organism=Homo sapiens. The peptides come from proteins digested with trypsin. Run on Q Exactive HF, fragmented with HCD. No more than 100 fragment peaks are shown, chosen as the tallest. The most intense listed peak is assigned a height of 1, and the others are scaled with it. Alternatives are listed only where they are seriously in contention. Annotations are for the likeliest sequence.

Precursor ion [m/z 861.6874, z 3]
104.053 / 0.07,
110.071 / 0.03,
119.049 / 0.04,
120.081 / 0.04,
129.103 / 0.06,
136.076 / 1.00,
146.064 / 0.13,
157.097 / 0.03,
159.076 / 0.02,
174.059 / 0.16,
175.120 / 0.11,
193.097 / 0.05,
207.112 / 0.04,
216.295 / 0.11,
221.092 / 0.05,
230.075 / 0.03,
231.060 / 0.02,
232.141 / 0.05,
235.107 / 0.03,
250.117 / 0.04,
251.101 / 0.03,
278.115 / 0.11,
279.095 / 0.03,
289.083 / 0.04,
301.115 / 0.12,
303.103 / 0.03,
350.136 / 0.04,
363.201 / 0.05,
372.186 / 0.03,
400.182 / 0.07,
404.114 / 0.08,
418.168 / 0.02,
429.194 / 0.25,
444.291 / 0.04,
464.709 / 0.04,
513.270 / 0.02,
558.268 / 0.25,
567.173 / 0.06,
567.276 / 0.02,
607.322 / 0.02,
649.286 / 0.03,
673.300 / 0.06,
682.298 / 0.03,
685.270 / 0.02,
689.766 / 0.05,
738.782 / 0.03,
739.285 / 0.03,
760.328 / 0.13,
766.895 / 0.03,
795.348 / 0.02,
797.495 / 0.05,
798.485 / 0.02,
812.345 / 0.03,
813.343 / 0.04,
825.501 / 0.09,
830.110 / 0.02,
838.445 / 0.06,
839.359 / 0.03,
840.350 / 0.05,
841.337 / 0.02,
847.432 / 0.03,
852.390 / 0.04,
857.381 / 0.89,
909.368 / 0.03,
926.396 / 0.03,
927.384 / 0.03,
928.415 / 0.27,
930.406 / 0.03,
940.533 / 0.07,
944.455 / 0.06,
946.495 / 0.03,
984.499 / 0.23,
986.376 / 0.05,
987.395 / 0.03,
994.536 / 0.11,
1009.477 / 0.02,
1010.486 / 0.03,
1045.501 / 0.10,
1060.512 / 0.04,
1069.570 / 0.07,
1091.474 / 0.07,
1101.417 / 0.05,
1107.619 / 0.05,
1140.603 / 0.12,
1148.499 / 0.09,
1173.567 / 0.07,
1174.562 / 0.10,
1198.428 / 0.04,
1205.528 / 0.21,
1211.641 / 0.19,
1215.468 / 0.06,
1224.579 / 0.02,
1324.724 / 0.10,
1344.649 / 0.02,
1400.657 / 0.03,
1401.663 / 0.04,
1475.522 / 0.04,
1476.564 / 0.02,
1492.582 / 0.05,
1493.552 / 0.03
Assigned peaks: 175.120 is y1; 558.268 is y4; 673.300 is y5; 760.328 is y6; 857.381 is y7; 429.194 is y7 2+; 928.415 is y8; 464.709 is y8 2+; 1091.474 is y9; 1148.499 is y10; 1205.528 is y11; 174.059 is b1; 289.083 is b2; 404.114 is b3; 567.173 is b4; 986.376 is b7; 1101.417 is b8; 1215.468 is b9; 689.766 is b10 2+; 1492.582 is b12; 839.359 is y7-H2O; 840.350 is y7-NH3; 1198.428 is b9-NH3; 1475.522 is b12-NH3; 146.064 is a1; 193.097 is YG-CO internal; 207.112 is YA-CO internal; 221.092 is YG internal; 230.075 is DN internal; 231.060 is DD internal; 235.107 is YA internal; 250.117 is NY-CO internal; 278.115 is NY internal; 104.053 is Imm-M; 136.076 is Imm-Y
Likeliest peptide: [+42.0106]-MDDYKYQDNYGGYAPSDGYYR
Match confidence: secure, 99%
Mods: acetylation on the N-terminus; Formula: C115H151N27O40S; Backbone bonds with an ion: 16 of 20; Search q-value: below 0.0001; Order taken from the database: K5-Q7, G18-Y20
Another precursor seems to contribute: ANDVIAAEDGPQVLVGR (2+), giving 232.141 is y2; 301.115 is b3; 400.182 is b4; 444.291 is y4; 513.270 is b5; 825.501 is y8; 1069.570 is y10; 1140.603 is y11; 1211.641 is y12; 1324.724 is y13